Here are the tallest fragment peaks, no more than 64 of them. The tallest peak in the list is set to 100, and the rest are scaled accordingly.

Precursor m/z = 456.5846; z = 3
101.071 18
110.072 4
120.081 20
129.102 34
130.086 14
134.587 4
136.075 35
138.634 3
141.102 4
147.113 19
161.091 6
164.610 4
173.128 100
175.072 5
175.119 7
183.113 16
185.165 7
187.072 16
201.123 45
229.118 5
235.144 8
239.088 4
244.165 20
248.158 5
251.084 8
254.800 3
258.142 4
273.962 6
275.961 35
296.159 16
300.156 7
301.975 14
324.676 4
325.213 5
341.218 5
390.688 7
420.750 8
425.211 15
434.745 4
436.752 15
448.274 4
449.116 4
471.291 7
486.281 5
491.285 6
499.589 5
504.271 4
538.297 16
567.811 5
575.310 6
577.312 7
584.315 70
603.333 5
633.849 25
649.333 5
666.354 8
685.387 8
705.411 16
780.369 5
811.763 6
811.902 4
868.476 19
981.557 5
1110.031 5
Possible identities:
#1 TVGQ[Deamidated]LYKESLTK, probability 99%
Modifications: deamidation on Q4
Formula: C61H102N14O21
Calculated monoisotopic mass: 1366.7344 Da
Precursor error: -1.8 ppm
Intensity explained: 57%
Source protein: Myosin-10 (MYH10, P35580)
Neutral mass: 1366.732 Da
Residues the ladder does not order: S9-L10
Peaks accounted for:
mz,ion
173.128,a2
584.315,y10++
201.123,b2
136.075,Y immonium
129.102,y1-H2O
633.849,y11++
147.113,y1
868.476,y7
705.411,y6
187.072,GQ[Deamidated] internal
183.113,b2-H2O
130.086,y1-NH3
577.312,y5
300.156,GQ[Deamidated]L internal
575.310,y10-H2O++
491.285,y8++
981.557,y8
248.158,y2
258.142,b3
434.745,y7++
448.274,y4

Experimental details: The sample was prepared from Homo sapiens. Sample conditions: strain: HUVEC; material: endothelial cell lysate immunoprecipitate; genotype: p130Cas 15F mutant overexpression; treatment: untreated; time: 0 min; extract: p130Cas IP; method: nanoLC-MS/MS Q Exactive, label-free DDA. The protease used was trypsin. Fragmentation method: HCD.